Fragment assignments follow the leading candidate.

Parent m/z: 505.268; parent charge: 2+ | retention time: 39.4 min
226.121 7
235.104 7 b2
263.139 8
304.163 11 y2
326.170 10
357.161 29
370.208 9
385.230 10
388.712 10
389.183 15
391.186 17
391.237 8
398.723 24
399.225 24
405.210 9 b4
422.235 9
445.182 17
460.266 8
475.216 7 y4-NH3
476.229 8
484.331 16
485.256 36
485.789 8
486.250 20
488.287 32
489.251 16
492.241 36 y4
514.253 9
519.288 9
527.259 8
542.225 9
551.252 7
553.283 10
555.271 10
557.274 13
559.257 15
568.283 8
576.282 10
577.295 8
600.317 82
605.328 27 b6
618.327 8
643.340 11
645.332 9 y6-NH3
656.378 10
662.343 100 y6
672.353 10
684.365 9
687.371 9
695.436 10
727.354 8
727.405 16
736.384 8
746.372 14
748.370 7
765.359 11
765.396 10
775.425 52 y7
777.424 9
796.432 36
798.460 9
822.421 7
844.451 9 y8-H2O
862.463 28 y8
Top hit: FSLGLSTER, 0.99
PTMs: none; Calculated monoisotopic mass: 1008.5240 Da; Bond coverage: 7 of 8; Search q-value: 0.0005; Protein match: 4-diphosphocytidyl-2-C-methyl-D-erythritol kinase (ispE, A0A5M5ZT45); Taxon: Phocaeicola dorei; Precursor neutral mass: 1008.521 Da; Order not shown by the fragments: E8-R9

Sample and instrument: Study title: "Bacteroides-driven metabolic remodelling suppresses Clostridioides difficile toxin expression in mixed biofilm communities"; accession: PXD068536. The specimen is from Phocaeicola dorei CL02T00C15. The study asks how Bacteroides species change Clostridioides difficile toxin expression in mixed biofilms. Proteomics compares Phocaeicola (Bacteroides) dorei biofilms grown alone with biofilms co-cultured with C. difficile, three biological replicates each. Recorded for this sample: strain: CL02T00C15; medium: SAB+ broth. Protease: trypsin. Mass spectrometer used: timsTOF Pro.